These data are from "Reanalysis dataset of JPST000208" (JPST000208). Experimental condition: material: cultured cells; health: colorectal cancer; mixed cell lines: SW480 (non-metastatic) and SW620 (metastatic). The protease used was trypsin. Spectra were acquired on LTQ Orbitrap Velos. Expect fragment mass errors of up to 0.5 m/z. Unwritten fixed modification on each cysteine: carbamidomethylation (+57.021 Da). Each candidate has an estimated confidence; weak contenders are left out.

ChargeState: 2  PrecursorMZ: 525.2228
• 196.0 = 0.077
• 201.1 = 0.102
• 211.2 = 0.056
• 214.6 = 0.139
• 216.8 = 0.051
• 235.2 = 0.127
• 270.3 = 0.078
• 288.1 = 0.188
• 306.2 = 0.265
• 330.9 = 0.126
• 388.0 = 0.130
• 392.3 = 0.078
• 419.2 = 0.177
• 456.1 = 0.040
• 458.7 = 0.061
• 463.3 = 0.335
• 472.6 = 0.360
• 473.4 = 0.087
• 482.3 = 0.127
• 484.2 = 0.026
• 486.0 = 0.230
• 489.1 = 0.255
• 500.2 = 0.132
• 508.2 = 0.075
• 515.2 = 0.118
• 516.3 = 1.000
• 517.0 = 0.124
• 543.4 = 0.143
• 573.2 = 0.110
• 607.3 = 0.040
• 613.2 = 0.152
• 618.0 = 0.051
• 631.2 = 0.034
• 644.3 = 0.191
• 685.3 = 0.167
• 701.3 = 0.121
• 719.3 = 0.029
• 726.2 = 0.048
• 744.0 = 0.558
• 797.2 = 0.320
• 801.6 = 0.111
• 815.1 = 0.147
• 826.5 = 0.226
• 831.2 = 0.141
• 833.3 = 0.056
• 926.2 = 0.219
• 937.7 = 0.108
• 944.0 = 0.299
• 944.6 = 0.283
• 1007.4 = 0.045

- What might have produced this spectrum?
  DTNGENIAES
Confidence: very strong, 99%

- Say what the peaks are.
  235.2 y2, 306.2 y3, 419.2 y4, 719.3 y7, 833.3 y8, 330.9 b3, 388.0 b4, 631.2 b6, 744.0 b7, 815.1 b8, 288.1 y3-H2O, 515.2 y5-H2O, 644.3 y6-H2O, 500.2 b5-NH3, 613.2 b6-H2O, 726.2 b7-H2O, 797.2 b8-H2O, 926.2 b9-H2O, 489.1 a5, 516.3 parent-H2O 2+